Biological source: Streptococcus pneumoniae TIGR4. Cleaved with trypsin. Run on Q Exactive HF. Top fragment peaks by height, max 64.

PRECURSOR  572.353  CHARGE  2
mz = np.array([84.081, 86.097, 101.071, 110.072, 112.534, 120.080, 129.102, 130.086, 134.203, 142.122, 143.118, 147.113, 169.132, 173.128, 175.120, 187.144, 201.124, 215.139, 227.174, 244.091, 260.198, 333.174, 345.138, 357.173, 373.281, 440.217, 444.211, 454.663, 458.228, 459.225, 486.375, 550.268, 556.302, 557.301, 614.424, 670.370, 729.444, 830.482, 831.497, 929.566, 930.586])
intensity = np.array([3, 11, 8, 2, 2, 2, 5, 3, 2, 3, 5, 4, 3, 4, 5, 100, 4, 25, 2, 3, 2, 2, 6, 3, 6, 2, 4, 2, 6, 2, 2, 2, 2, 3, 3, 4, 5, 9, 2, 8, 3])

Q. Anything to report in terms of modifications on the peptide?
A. Negative.

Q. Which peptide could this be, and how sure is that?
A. TIVTDQLLLK, firm

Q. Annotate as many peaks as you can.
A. y(1) (147.113), y(2) (260.198), y(3) (373.281), y(5) (614.424), y(6) (729.444), y(8) (929.566), b(2) (215.139), y(1)-H2O (129.102), y(1)-NH3 (130.086), a(2) (187.144), int VT-CO (173.128), int VT (201.124), int LL (227.174), int DQ (244.091), int TDQ (345.138), int VTDQ (444.211), int TDQL (458.228), imm. K-NH3 (84.081), imm. L/I (86.097), imm. Q (101.071)

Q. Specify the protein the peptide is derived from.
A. Sensor protein CiaH (ciaH, P0A4I5), residues 323 to 332.

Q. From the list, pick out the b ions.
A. b2.